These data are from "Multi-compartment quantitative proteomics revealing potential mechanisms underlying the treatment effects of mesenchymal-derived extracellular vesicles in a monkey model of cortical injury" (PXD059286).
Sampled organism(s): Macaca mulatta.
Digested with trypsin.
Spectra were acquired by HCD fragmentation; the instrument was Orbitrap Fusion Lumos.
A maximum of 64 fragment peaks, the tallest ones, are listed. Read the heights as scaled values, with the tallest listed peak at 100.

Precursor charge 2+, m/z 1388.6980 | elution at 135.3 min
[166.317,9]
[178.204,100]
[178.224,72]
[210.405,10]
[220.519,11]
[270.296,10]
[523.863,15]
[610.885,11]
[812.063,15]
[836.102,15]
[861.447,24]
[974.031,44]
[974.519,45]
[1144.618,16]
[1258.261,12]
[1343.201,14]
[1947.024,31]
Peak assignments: 861.45 = y7 | 974.52 = y8 +I | 1144.62 = y10 +GL | 1947.02 = y17 | 974.03 = y17(2+)
Match: MYYSAVDPTKDIFTGLIGPMKIC[Carbamidomethyl]R (0.60); or anything else (0.40)